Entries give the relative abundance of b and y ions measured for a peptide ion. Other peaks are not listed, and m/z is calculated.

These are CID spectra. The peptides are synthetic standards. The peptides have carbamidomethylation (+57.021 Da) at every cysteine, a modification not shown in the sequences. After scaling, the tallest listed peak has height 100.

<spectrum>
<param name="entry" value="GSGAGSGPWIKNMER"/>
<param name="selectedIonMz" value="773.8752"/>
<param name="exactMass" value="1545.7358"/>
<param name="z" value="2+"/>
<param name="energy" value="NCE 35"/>
<mzs>677.340 549.245 745.364 1073.556 1130.578 637.819 757.326 609.308 701.848 790.424 673.338 1274.631 1372.631 435.202 1217.609 565.792 537.282 976.503 556.778 870.410 571.247 998.505 1112.548 1243.589 417.173 304.162 686.819 488.755 499.756 474.194 622.298 330.141 273.119 1345.668 1402.690</mzs>
<intensities>100.00 59.57 59.03 56.25 54.88 44.90 31.37 30.98 30.13 29.37 24.44 21.13 20.54 15.84 14.31 14.22 12.76 12.56 11.21 10.30 8.36 8.26 7.32 6.85 6.10 5.47 5.20 4.66 3.45 3.43 3.23 2.92 1.85 0.96 0.70</intensities>
<ann>"y5" "y4" "y14(2+)" "y8" "y9" "y11(2+)" "b9" "y10(2+)" "y13(2+)" "y6" "y12(2+)" "y11" "b14" "y3" "y10" "y9(2+)" "y8(2+)" "y7" "b12(2+)" "b10" "b8" "b11" "b12" "b13" "b6" "y2" "b14(2+)" "y7(2+)" "b11(2+)" "b7" "b13(2+)" "b5" "b4" "y12" "y13"</ann>
</spectrum>

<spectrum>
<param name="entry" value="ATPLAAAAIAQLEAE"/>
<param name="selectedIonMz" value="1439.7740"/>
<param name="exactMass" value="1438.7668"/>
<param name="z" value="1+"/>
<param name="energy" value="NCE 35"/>
<mzs>1292.721 1092.641 1221.684 780.461 851.499 979.557 667.377 1267.689 596.340 1057.552 773.404 844.441 915.478 525.303 660.320 986.515 454.266 1368.737 589.283 461.224 1170.636</mzs>
<intensities>100.00 94.78 85.94 38.72 33.47 29.05 13.57 11.98 4.77 2.52 2.49 2.19 1.58 1.36 0.99 0.91 0.75 0.31 0.24 0.18 0.11</intensities>
<ann>"b14" "b12" "b13" "b9" "b10" "b11" "b8" "y13" "b7" "y11" "y7" "y8" "y9" "b6" "y6" "y10" "b5" "y14" "y5" "y4" "y12"</ann>
</spectrum>

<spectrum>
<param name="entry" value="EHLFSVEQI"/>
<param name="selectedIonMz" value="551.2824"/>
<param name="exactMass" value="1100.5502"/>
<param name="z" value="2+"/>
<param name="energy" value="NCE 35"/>
<mzs>485.735 260.160 842.404 713.362 970.463 421.706 527.261 389.203 575.304 614.293 357.184 380.193 488.271 486.761 722.372 267.109 835.456 264.134 972.515</mzs>
<intensities>100.00 94.29 53.66 40.50 39.11 21.79 21.01 20.48 10.97 9.12 7.04 6.41 6.16 5.83 3.32 3.05 2.04 1.67 1.26</intensities>
<ann>"b8(2+)" "y2" "b7" "b6" "b8" "b7(2+)" "b4" "y3" "y5" "b5" "b6(2+)" "b3" "y4" "y8(2+)" "y6" "b2" "y7" "b4(2+)" "y8"</ann>
</spectrum>

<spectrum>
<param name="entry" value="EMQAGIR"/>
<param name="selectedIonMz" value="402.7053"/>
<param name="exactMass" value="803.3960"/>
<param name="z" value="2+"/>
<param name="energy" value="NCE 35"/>
<mzs>345.224 416.262 175.119 544.320 288.203 261.090 389.149 460.186 630.292 517.208 675.361 338.184 208.634</mzs>
<intensities>100.00 66.46 59.91 17.20 16.66 3.95 2.23 1.69 1.61 0.67 0.16 0.05 0.02</intensities>
<ann>"y3" "y4" "y1" "y5" "y2" "b2" "b3" "b4" "b6" "b5" "y6" "y6(2+)" "y4(2+)"</ann>
</spectrum>

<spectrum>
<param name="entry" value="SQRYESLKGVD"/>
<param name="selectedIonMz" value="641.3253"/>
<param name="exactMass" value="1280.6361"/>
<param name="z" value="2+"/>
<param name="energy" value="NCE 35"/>
<mzs>864.421 574.807 525.272 992.516 664.305 496.762 418.230 618.346 751.337 531.314 535.262 372.199 910.452 1049.537 533.780 747.388 233.113 290.135 432.714 216.098 1066.553 374.198 455.729 1194.611 1148.606 376.172</mzs>
<intensities>100.00 78.71 68.16 38.70 24.39 18.85 17.18 14.12 11.46 7.53 5.78 4.43 4.18 3.16 2.60 1.54 1.54 1.45 1.34 1.33 1.23 0.90 0.75 0.28 0.26 0.22</intensities>
<ann>"b7" "b10(2+)" "b9(2+)" "b8" "b5" "b8(2+)" "y4" "y6" "b6" "y5" "b4" "b3" "y8" "b9" "y9(2+)" "y7" "y2" "y3" "b7(2+)" "b2" "y9" "y7(2+)" "y8(2+)" "y10" "b10" "b6(2+)"</ann>
</spectrum>

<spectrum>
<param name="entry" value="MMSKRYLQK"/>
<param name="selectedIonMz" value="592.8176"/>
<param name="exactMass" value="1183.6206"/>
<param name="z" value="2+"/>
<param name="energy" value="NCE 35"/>
<mzs>910.464 1038.522 922.547 461.777 527.297 519.765 707.420 634.316 263.088 551.319 835.515 797.380 1053.587 388.255 275.171 350.120 455.736 418.261 478.215 399.193 354.214 317.662 276.163</mzs>
<intensities>100.00 89.40 88.87 72.07 44.31 43.36 32.45 22.68 20.97 19.97 18.40 18.18 13.04 10.46 9.87 9.19 8.40 4.23 2.59 1.12 0.78 0.35 0.28</intensities>
<ann>"b7" "b8" "y7" "y7(2+)" "y8(2+)" "b8(2+)" "y5" "b5" "b2" "y4" "y6" "b6" "y8" "y3" "y2" "b3" "b7(2+)" "y6(2+)" "b4" "b6(2+)" "y5(2+)" "b5(2+)" "y4(2+)"</ann>
</spectrum>

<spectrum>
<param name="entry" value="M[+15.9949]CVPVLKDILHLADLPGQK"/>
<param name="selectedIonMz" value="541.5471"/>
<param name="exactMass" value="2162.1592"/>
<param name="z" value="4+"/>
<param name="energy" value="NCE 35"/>
<mzs>619.372 728.394 441.570 673.025 657.357 660.370 429.246 661.852 520.975 502.944 724.417 480.238 602.856 603.263 479.265 407.142 841.478 483.280 308.073 630.339 489.772 421.243 716.347 867.968 916.494 811.426 780.959 593.322 215.126 504.194 553.998 611.332 879.020 440.582 332.193 718.394 830.493 402.240 546.314 1185.637 329.182 275.171 364.545 422.725 945.005 753.912 271.668 536.780 844.442 1072.553 978.537 959.469 542.330 928.554 541.286 1091.621 1008.569</mzs>
<intensities>100.00 67.29 66.60 51.17 41.43 41.38 37.72 33.03 31.08 27.98 24.24 22.96 22.72 22.72 22.56 20.51 19.84 15.03 14.75 14.03 13.82 12.90 12.02 11.89 11.54 11.07 9.74 7.86 6.78 6.27 5.83 5.52 5.40 5.33 3.92 3.00 2.87 2.58 2.42 2.34 2.20 2.11 2.11 1.98 1.45 1.44 1.15 1.05 0.93 0.93 0.73 0.37 0.30 0.22 0.21 0.20 0.09</intensities>
<ann>"y17(3+)" "y7" "b11(3+)" "b18(3+)" "y6" "y12(2+)" "y4" "b11(2+)" "y14(3+)" "b13(3+)" "y13(2+)" "b8(2+)" "y11(2+)" "b5" "b12(3+)" "b3" "y8" "y13(3+)" "b2" "b17(3+)" "y9(2+)" "y8(2+)" "b6" "b15(2+)" "b16(2+)" "b14(2+)" "y14(2+)" "b10(2+)" "y4(2+)" "b4" "y15(3+)" "b16(3+)" "y16(2+)" "y12(3+)" "y3" "b12(2+)" "y15(2+)" "y11(3+)" "y10(2+)" "b10" "y6(2+)" "y2" "y10(3+)" "b7(2+)" "b17(2+)" "b13(2+)" "y5(2+)" "b9(2+)" "b7" "b9" "y9" "b8" "y5" "y17(2+)" "b14(3+)" "y10" "y18(2+)"</ann>
</spectrum>

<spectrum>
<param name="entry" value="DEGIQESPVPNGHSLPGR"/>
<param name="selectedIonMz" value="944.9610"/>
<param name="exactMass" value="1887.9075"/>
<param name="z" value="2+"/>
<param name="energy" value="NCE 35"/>
<mzs>934.485 1130.607 1560.729 1217.639 329.193 672.284 529.309 822.926 723.390 1360.613 1346.681 759.316 955.437 666.368 724.326 609.323 1447.645 442.277 302.098 856.368 673.844 680.810 837.433 467.746 794.416 415.182 780.868 1052.490 857.905 543.241 1657.782 1166.532 1033.554 1223.554 829.394 737.873 1644.845 517.281</mzs>
<intensities>100.00 54.20 23.39 21.85 13.82 9.85 9.17 9.11 8.87 8.06 7.87 6.55 5.67 5.55 4.86 3.97 3.75 3.62 2.99 2.77 2.17 2.09 2.04 2.00 1.54 1.47 1.43 1.13 1.05 1.01 0.81 0.65 0.49 0.37 0.26 0.24 0.24 0.20</intensities>
<ann>"y9" "y11" "b15" "y12" "y3" "b6" "y5" "y16(2+)" "y7" "b13" "y13" "b7" "b9" "y6" "b14(2+)" "y12(2+)" "b14" "y4" "b3" "b8" "y13(2+)" "b13(2+)" "y8" "y9(2+)" "y15(2+)" "b4" "b15(2+)" "b10" "b17(2+)" "b5" "b16" "b11" "y10" "b12" "b16(2+)" "y14(2+)" "y16" "y10(2+)"</ann>
</spectrum>

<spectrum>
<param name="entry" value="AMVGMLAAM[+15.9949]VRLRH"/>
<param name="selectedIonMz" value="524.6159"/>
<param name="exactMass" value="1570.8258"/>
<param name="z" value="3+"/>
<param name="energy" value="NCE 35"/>
<mzs>685.381 635.847 485.274 541.816 607.336 203.085 490.215 449.756 414.237 425.262 603.299 674.336 708.885 302.153 156.077 680.431 892.409 359.175 340.719 312.178 574.293 745.374 750.902 581.363 291.185 213.135 827.467 991.477 898.504</mzs>
<intensities>100.00 51.95 18.91 16.56 12.90 9.41 8.32 7.48 6.23 4.48 4.35 4.14 4.01 3.92 3.31 2.11 2.11 2.00 1.44 1.23 1.21 0.84 0.81 0.76 0.69 0.36 0.35 0.18 0.08</intensities>
<ann>"y12(2+)" "y11(2+)" "y8(2+)" "y9(2+)" "y10(2+)" "b2" "b5" "y7(2+)" "y6(2+)" "y3" "b6" "b7" "b13(2+)" "b3" "y1" "y5" "b9" "b4" "y5(2+)" "y2" "b11(2+)" "b8" "y13(2+)" "y4" "y4(2+)" "y3(2+)" "y6" "b10" "y7"</ann>
</spectrum>

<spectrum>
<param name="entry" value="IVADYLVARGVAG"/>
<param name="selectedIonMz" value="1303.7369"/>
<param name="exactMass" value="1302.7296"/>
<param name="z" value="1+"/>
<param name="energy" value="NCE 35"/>
<mzs>905.520 1001.578 1228.705 562.287 1020.547 742.457 675.371 1157.668 1058.599 629.373 774.440 530.305 845.477 1091.584 1190.653 459.267 399.224</mzs>
<intensities>100.00 11.51 5.52 3.11 3.08 2.47 2.24 2.05 1.79 1.43 1.36 1.33 1.28 0.99 0.73 0.73 0.17</intensities>
<ann>"y9" "b9" "b12" "b5" "y10" "y8" "b6" "b11" "b10" "y7" "b7" "y6" "b8" "y11" "y12" "y5" "b4"</ann>
</spectrum>